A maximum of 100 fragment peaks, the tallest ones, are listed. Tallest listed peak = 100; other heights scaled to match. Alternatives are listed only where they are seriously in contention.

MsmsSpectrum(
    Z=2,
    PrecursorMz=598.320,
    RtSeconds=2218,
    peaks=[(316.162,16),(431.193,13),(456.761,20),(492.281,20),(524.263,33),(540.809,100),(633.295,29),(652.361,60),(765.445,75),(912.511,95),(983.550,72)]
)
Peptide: DPAFLKWYR (near certain, 99%)
Calculated monoisotopic mass: 1194.6186 Da | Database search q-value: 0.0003 | Observed mass: 1194.625 Da
Peak assignments: y3 +WYR at 524.263; y4 +K at 652.361; y5 +L at 765.445; y6 +F at 912.511; y6²⁺ at 456.761; y7 +A at 983.550; y7²⁺ at 492.281; y8²⁺ +P at 540.809; b4 at 431.193

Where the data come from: The sample was prepared from Arabidopsis thaliana. Sample details: strain: Col-0; time: 2.5 weeks growth; medium: soil, 16 hour photoperiod. Cleavage enzyme: trypsin. Measured on Q Exactive.